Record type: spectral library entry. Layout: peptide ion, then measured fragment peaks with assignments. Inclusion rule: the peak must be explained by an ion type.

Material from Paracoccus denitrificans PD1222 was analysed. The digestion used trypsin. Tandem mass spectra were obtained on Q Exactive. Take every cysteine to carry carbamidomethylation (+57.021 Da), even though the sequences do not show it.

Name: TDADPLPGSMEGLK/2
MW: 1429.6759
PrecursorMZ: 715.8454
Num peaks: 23
129.103 6 y1-H2O
147.113 8 y1
183.150 28 internal PL-CO
187.072 8 internal DA
189.087 23 a2
211.144 19 internal PL
217.082 77 b2
242.114 6 internal PGS
284.124 6 internal ADP
288.119 18 b3
300.192 8 y3-NH3
302.099 8 internal DAD
385.136 9 b4-H2O
403.147 30 b4
409.707 8 y8++
446.263 5 y4
500.199 8 b5
502.196 6 internal PGSME
613.280 7 b6
721.354 7 y7
818.408 100 y8
931.484 7 y9
1028.547 47 y10
Posterior probability: 99%